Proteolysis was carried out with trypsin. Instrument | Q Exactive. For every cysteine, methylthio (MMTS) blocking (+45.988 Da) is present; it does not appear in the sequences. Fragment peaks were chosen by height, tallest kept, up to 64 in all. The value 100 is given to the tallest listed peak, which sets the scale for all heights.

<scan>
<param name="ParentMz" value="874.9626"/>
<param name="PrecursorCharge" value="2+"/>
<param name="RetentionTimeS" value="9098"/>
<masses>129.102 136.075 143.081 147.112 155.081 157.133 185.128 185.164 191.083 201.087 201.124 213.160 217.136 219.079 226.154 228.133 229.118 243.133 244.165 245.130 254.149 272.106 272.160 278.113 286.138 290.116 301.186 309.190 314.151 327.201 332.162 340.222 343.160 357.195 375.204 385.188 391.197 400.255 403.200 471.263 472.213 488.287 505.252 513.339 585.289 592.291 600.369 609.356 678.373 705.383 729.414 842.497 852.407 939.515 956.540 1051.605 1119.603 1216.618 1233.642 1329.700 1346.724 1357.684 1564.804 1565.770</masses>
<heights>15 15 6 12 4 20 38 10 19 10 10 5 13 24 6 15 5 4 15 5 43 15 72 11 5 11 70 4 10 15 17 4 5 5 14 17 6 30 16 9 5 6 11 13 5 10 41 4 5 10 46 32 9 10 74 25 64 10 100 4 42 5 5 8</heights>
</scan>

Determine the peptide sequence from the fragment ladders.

Precursor: m/z 874.9626; charge: 2+; neutral mass: 1747.911 Da.

y ions, from the C-terminus, starting at water plus a proton (19.018):
y1 147.112: +128.094 = K
y2 244.165: +97.053 = P
y3 301.186: +57.021 = G
y4 400.255: +99.069 = V
y5 513.339: +113.084 = L/I
y6 600.369: +87.030 = S
y7 729.414: +129.045 = E
y8 842.497: +113.083 = L/I
y9 956.540: +114.043 = N
y10 1119.603: +163.063 = Y
y11 1233.642: +114.039 = N
y12 1346.724: +113.082 = L/I
y14 1564.804: +218.080 = a gap that could be A + M(+15.99), or M + S
What is left from the last y ion to MH+: 184.11 = a gap that could be A + L/I

In the b series, reading runs from the N-terminus and begins at a proton (1.007):
b2 185.128: +184.121 = a gap that could be A + L/I
b3 272.160: +87.032 = S
b4 403.200: +131.040 = M

From these steps alone: <184.121>SMLNYNLESLVGPK. L stands for leucine or isoleucine, which have the same mass.

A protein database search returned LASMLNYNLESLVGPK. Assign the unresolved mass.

The gap of 184.121 is LA, calculated 184.121.
The peptide's calculated mass is 1747.918 Da.

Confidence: confident, 99%
Assignments:
  129.102 y1-H2O
  136.075 imm(Y)
  147.112 y1
  155.081 int(GP)
  157.133 a2
  185.128 b2
  185.164 int(LV-CO)
  191.083 int(SM-CO)
  201.124 int(SL)
  213.160 int(LV)
  217.136 int(ML-CO)
  219.079 int(SM)
  226.154 y2-H2O
  228.133 int(LN)
  243.133 int(LE)
  244.165 y2
  245.130 int(ML)
  254.149 b3-H2O
  272.106 int(ASM-H2O)
  272.160 b3
  278.113 int(NY)
  290.116 int(ASM)
  301.186 y3
  314.151 int(SML-H2O)
  332.162 int(SML)
  375.204 a4
  385.188 b4-H2O
  391.197 int(LNY)
  400.255 y4
  403.200 b4
  513.339 y5
  600.369 y6
  729.414 y7
  842.497 y8
  939.515 y9-NH3
  956.540 y9
  1119.603 y10
  1216.618 y11-NH3
  1233.642 y11
  1329.700 y12-NH3
  1346.724 y12
  1564.804 y14